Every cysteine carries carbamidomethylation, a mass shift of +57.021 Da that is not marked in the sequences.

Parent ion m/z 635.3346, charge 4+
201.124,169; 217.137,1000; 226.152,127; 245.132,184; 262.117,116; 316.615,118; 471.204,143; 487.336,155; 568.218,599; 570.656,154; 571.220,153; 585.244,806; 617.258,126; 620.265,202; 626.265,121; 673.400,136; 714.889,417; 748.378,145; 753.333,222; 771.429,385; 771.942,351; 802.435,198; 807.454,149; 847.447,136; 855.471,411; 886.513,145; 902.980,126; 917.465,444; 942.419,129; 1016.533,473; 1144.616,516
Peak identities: a2 at 217.137 | internal-PGMANN at 585.244 | y10 at 1144.616 | y9 at 1016.533 | y8 at 917.465 | y13²⁺ at 714.889 | y16²⁺ at 855.471 | y14²⁺ at 771.429 | y7 at 802.435 | b2 at 245.132 | y4 at 487.336 | y16³⁺ at 570.656 | y6 at 673.400
Rank 1: MIPGMANNPALANVKVDEGEIARK (probable, 90%)
Mods: none
Chemical formula: C108H184N32O34S2
Theoretical neutral mass: 2537.3094 Da
Error: -0.0 ppm
Backbone bonds with an ion: 10 of 23
Protein: Signal recognition particle protein (ffh, Q54431)

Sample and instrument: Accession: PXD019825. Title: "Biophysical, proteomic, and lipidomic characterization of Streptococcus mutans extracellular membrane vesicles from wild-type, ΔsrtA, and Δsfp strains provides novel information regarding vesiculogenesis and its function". This sample is of Streptococcus mutans serotype C origin. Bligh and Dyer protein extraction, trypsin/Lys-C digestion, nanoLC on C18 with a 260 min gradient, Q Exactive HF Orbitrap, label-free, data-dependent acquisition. Sample conditions: material: cytoplasmic membrane; medium: Terleckyj defined medium; genotype: sfp deletion. Proteins were digested with trypsin. MS used: Q Exactive HF.